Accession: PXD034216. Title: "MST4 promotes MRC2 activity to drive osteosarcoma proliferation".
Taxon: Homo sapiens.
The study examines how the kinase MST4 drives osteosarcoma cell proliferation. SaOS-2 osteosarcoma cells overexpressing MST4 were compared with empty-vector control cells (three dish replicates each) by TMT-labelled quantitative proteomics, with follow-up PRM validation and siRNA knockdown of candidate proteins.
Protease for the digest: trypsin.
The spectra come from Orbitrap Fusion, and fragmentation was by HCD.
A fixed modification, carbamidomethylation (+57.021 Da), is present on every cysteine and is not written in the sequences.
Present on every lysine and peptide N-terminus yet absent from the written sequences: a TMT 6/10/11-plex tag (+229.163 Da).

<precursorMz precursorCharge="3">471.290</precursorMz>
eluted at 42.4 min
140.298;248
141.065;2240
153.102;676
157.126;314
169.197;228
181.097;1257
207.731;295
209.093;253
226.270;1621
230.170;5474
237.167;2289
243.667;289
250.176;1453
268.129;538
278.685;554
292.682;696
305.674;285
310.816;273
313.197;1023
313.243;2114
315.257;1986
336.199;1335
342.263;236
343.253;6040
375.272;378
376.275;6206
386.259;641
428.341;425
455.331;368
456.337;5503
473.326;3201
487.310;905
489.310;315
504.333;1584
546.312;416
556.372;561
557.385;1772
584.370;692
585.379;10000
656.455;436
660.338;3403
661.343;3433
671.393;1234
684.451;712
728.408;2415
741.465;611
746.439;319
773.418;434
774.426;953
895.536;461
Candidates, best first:
1. IIEVGDT[-18.0106]PK 0.90
Modifications: dehydration on T7; Monoisotopic mass: 1410.8488 Da; Matched intensity: 67%; Bonds covered: 8 of 8; Precursor neutral mass: 1410.848 Da
Fragment ions: 153.102 = internal T[-18.0106]P-CO | 181.097 = internal T[-18.0106]P | 230.170 = tag ion | 237.167 = y2++ | 278.685 = y3++ | 315.257 = a1 | 336.199 = y4++ | 343.253 = b1 | 376.275 = y1 | 428.341 = a2 | 456.337 = b2 | 473.326 = y2 | 556.372 = y3 | 557.385 = a3 | 585.379 = b3 | 656.455 = a4 | 671.393 = y4 | 684.451 = b4 | 728.408 = y5 | 741.465 = b5